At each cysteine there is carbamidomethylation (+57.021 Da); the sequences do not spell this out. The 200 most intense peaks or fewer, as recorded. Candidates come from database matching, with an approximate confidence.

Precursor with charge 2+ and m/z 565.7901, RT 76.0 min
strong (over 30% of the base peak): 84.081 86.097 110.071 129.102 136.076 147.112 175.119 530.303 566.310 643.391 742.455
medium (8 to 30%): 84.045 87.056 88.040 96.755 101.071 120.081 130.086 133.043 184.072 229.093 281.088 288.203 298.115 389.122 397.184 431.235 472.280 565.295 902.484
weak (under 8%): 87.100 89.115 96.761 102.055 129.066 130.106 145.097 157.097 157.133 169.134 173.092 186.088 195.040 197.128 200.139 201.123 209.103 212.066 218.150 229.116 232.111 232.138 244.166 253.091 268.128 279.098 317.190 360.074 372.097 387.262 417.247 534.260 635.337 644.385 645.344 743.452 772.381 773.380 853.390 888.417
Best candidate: NNCVLVNAAR
Certainty: 0.99
Backbone bonds with an ion: 7 of 9
From protein: Glyoxylate reductase/hydroxypyruvate reductase (TRIADDRAFT_63420, B3SAF7)
Residues: 232-241
Order taken from the database: none
Marked peaks:
  175.119 y1
  317.190 y3
  431.235 y4
  530.303 y5
  643.391 y6
  742.455 y7
  902.484 y8
  229.093 b2
  389.122 b3
  212.066 b2-NH3
  372.097 b3-NH3
  87.056 a1
  86.097 immonium L/I
  133.043 immonium C(cam)
  87.100 immonium L/I 13C
  743.452 y7 13C

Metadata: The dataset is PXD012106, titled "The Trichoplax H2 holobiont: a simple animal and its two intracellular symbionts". In terms of species, the sample is from Trichoplax sp. H2. Conditions of this sample: material: whole animals. Digestion of the proteins employed trypsin. The mass spectrometer used was Q Exactive, with HCD as the fragmentation method.